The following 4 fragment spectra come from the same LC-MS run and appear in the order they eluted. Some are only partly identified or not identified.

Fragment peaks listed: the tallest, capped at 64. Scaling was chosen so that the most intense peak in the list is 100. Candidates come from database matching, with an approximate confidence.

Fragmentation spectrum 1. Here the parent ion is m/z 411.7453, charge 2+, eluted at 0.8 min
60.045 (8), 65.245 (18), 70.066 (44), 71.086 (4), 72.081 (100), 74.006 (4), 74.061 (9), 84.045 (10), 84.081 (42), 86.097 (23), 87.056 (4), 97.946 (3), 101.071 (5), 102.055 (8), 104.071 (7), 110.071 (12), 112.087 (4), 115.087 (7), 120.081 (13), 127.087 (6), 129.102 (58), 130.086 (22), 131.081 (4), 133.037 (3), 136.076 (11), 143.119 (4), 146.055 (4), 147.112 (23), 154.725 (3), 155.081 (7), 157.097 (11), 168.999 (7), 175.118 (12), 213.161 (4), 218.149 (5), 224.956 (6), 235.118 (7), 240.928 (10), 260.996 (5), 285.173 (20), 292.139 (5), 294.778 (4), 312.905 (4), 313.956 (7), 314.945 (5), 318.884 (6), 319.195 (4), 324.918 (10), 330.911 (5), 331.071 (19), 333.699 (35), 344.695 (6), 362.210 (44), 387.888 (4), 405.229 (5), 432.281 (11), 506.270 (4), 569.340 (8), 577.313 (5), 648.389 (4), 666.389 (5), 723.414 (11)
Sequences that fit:
1. VGPHLTAK (confidence 0.95)
Calculated mass: 821.4759 Da
Fragment matches: 70.066 [immonium P] | 72.081 [immonium V] | 74.061 [immonium T] | 84.081 [immonium K-17] | 86.097 [immonium L/I] | 110.071 [immonium H] | 127.087 [int GP-28] | 129.102 [a2] | 130.086 [y1-17] | 147.112 [y1] | 155.081 [int GP] | 157.097 [b2] | 218.149 [y2] | 235.118 [int PH] | 285.173 [y5^2] | 292.139 [int GPH] | 319.195 [y3] | 333.699 [y6^2] | 362.210 [y7^2] | 432.281 [y4] | 569.340 [y5] | 666.389 [y6] | 723.414 [y7]

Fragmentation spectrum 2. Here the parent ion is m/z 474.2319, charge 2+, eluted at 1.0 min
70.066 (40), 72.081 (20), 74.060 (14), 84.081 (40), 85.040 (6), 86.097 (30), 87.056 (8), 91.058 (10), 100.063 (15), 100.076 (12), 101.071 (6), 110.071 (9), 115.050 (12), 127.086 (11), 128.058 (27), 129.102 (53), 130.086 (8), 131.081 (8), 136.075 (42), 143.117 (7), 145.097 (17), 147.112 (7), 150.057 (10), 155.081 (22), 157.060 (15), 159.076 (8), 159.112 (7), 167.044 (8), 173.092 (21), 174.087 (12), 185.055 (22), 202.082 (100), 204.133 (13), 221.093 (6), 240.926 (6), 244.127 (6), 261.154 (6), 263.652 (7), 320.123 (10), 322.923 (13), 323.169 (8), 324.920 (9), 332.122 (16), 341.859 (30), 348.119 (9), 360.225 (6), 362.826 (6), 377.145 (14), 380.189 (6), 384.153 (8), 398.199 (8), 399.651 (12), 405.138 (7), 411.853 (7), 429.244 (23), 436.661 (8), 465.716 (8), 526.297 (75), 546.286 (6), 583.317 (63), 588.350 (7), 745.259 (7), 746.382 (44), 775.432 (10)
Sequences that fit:
1. SNYGPPQGK (confidence 0.95)
Calculated mass: 946.4508 Da
Fragment matches: 70.066 [immonium P] | 84.081 [immonium K-17] | 87.056 [immonium N] | 101.071 [immonium Q] | 127.086 [int GP-28] | 129.102 [y1-18] | 130.086 [y1-17] | 136.075 [immonium Y] | 147.112 [y1] | 155.081 [int GP] | 174.087 [a2] | 185.055 [b2-17] | 202.082 [b2] | 204.133 [y2] | 221.093 [int YG] | 263.652 [y5^2] | 323.169 [int PPQ] | 348.119 [b3-17] | 380.189 [int GPPQ] | 405.138 [b4-17] | 429.244 [y4] | 465.716 [parent-17^2] | 526.297 [y5] | 583.317 [y6] | 746.382 [y7]

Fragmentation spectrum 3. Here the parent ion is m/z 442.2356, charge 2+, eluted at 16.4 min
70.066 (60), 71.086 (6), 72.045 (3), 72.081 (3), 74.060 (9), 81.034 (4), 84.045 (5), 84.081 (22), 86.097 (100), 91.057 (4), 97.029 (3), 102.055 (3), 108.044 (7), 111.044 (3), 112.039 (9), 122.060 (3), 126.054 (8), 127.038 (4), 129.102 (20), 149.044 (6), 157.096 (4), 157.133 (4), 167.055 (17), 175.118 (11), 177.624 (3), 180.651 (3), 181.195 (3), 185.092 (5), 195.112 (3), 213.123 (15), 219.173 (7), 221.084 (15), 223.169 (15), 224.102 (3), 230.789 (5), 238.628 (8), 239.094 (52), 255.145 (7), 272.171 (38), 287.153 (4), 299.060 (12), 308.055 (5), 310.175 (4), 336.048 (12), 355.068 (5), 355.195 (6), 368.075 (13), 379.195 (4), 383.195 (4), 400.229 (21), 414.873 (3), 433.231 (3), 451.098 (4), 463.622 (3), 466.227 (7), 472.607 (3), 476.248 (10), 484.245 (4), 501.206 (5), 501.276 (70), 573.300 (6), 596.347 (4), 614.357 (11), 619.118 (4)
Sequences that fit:
1. [-17.0265]-QSALTQPR (confidence 0.65)
Fragment matches: 70.066 [immonium P] | 74.060 [immonium T] | 84.045 [a1] | 86.097 [immonium L/I] | 112.039 [b1] | 175.118 [y1] | 255.145 [y2-17] | 272.171 [y2] | 355.195 [a4] | 383.195 [b4] | 400.229 [y3] | 433.231 [parent-18^2] | 466.227 [b5-18] | 484.245 [b5] | 501.276 [y4] | 596.347 [y5-18] | 614.357 [y5]

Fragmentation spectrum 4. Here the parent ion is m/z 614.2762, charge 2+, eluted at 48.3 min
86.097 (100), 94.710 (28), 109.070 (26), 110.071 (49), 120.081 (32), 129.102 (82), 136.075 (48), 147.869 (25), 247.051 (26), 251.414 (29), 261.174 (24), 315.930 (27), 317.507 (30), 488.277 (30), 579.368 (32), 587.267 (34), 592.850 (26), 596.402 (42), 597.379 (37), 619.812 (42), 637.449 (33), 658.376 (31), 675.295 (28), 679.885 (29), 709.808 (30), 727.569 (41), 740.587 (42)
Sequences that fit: not identified

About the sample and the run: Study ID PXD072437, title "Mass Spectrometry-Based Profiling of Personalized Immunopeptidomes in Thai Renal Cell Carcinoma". The sample is from Homo sapiens. Tissue pulverised and lysed; HLA class I complexes immunopurified with W6/32 antibody on Protein G; peptides eluted in 10% acetic acid; offline RP-HPLC into 11 pooled fractions; nano LC-MS/MS on Q Exactive, label-free. Sample conditions: material: kidney tumour tissue; clinical group: renal cell carcinoma; extract: HLA class I immunopeptides (W6/32 immunoprecipitation); fraction: 10. Keep in mind that nobody digested this sample with a protease before measuring it. What were the spectra measured on? Q Exactive HF.